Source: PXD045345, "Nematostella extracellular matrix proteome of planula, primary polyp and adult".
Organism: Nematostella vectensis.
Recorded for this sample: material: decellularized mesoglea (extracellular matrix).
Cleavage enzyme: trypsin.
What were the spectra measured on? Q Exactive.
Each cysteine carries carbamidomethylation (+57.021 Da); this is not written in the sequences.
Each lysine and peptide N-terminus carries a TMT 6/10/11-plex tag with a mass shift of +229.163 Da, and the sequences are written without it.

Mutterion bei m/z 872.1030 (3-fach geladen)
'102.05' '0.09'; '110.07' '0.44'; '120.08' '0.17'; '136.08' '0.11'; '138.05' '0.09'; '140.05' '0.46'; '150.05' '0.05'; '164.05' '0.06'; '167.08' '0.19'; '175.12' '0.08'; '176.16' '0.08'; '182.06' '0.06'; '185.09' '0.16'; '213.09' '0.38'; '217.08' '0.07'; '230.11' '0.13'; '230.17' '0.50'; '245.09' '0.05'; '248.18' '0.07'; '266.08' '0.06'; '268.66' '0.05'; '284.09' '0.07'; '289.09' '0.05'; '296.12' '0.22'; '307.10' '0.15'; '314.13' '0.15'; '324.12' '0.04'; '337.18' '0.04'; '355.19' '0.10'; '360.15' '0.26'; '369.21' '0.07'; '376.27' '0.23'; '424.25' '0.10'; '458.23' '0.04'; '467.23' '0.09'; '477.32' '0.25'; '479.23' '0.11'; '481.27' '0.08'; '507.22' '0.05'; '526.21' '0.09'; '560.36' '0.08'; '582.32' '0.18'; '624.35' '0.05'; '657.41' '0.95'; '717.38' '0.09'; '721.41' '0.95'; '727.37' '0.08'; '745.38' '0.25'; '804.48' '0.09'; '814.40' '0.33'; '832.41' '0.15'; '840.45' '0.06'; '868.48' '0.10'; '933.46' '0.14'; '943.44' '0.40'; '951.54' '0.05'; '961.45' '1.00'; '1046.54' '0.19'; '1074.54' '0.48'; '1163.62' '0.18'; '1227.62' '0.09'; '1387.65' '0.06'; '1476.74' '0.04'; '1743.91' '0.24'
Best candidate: GHGTYSEIPSEPDFFPM[Oxidation]TK, almost certain
Modifications: oxidation on M17 | Formula: C113[13C]8H178N24[15N]2O36S | Theoretical neutral mass: 2613.2827 Da | Precursor mass error: +1.7 ppm | Organism: Nematostella vectensis
Peak assignments: {"imm(E)": 102.05, "imm(H)": 110.07, "imm(F)": 120.08, "imm(Y)": 136.08, "internal PS-H2O": 167.08, "internal PS": 185.09, "internal PD": 213.09, "internal SE": 217.08, "whole tag": 230.17, "internal PM[Oxidation]": 245.09, "internal PSE-H2O": 296.12, "internal PSE": 314.13, "internal PDF": 360.15, "y1": 376.27, "b2": 424.25, "y2": 477.32, "b3": 481.27, "internal PDFF": 507.22, "internal PSEPD": 526.21, "y3-CH4SO": 560.36, "b4": 582.32, "y3": 624.35, "y4-CH4SO": 657.41, "a5": 717.38, "y4": 721.41, "b5-H2O": 727.37, "b5": 745.38, "y5-CH4SO": 804.48, "b6-H2O": 814.40, "b6": 832.41, "y5": 868.48, "a7": 933.46, "b7-H2O": 943.44, "y6-CH4SO": 951.54, "b7": 961.45, "a8": 1046.54, "b8": 1074.54, "y8-CH4SO": 1163.62, "y8": 1227.62, "b11": 1387.65, "y11-CH4SO": 1476.74}